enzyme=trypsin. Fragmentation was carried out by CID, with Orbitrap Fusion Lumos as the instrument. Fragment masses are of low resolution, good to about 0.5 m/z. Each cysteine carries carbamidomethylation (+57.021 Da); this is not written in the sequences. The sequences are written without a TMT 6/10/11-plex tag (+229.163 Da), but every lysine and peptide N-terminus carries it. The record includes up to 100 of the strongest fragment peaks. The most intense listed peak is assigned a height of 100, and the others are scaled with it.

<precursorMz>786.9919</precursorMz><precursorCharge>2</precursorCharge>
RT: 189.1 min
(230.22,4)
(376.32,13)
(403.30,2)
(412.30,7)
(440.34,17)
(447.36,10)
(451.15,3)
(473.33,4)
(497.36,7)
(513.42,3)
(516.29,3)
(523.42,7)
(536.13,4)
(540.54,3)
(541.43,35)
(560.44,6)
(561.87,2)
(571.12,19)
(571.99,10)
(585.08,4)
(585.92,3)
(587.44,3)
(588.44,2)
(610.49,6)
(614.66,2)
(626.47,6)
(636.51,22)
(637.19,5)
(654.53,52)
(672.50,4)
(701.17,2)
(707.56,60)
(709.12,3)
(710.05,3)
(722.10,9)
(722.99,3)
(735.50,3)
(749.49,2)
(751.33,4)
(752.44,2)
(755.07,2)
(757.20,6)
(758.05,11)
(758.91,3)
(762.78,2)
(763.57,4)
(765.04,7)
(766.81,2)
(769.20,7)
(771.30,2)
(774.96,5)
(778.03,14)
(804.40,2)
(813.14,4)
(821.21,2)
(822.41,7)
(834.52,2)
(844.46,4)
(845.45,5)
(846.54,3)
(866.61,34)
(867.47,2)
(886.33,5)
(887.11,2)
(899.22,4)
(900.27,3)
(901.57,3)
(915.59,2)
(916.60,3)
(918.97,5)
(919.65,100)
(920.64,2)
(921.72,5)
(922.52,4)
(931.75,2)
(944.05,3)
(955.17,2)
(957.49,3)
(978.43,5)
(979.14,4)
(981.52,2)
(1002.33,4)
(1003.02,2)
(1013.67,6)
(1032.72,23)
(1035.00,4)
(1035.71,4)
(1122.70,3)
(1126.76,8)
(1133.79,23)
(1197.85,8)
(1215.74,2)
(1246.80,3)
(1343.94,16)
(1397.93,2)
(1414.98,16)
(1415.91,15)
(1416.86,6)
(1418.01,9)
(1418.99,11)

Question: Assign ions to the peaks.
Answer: 376.32 [y1 +K]; 447.36 [y2 +A]; 560.44 [y3 +L]; 707.56 [y4 +F]; 919.65 [y6 +PD]; 1032.72 [y7 +L]; 1133.79 [y8 +T]; 1246.80 [y9 +L]; 440.34 [b2 +PL]; 541.43 [b3 +T]; 654.53 [b4 +L]; 866.61 [b6 +PD]; 1013.67 [b7 +F]; 1126.76 [b8 +L]; 1197.85 [b9 +A]; 901.57 [y6-H2O]; 523.42 [b3-H2O]; 636.51 [b4-H2O]; 513.42 [a3]; 626.47 [a4]; 778.03 [precursor-H2O++]; 867.47 [b6 isotope]; 920.64 [y6 isotope]

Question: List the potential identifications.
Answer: PLTLPDFLAK 0.99